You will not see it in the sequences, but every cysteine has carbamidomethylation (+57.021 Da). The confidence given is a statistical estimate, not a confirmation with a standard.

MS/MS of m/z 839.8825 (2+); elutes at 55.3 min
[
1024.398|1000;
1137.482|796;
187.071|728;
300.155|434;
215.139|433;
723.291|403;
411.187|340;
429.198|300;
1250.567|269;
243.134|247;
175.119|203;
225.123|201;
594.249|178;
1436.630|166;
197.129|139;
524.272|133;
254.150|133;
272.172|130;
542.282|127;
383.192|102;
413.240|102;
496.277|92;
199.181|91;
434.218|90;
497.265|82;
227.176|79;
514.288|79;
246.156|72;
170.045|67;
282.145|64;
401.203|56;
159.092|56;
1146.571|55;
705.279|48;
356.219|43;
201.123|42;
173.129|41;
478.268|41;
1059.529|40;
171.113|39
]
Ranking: {"ELGEILWDECGMAR": "99%"}
Chemical formula: C71H111N19O24S2; Error: +0.8 ppm; Matched intensity: 88%; Bond coverage: 10 of 13; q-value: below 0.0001; Protein match: succinate dehydrogenase (sdhA, Q0RE27); Protein positions: 512-525; Protein's organism: Frankia alni; Neutral mass: 1677.750 Da
Ion assignments: 159.092 -> imm(W); 171.113 -> internal-LG; 175.119 -> y(1); 187.071 -> internal-GE; 199.181 -> internal-IL-CO; 215.139 -> a(2); 225.123 -> b(2)-H2O; 227.176 -> internal-IL; 243.134 -> b(2); 246.156 -> y(2); 282.145 -> b(3)-H2O; 300.155 -> b(3); 356.219 -> internal-EIL; 401.203 -> a(4); 411.187 -> b(4)-H2O; 413.240 -> internal-LGEI; 429.198 -> b(4); 434.218 -> y(4); 514.288 -> a(5); 524.272 -> b(5)-H2O; 542.282 -> b(5); 594.249 -> y(5); 705.279 -> y(6)-H2O; 723.291 -> y(6); 1024.398 -> y(8); 1137.482 -> y(9); 1250.567 -> y(10); 1436.630 -> y(12)

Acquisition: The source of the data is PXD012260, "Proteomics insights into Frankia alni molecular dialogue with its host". Sample from Frankia alni ACN14a. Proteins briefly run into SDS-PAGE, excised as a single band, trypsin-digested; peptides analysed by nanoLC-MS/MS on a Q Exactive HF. The sample: strain: ACN14a. The digestion used trypsin.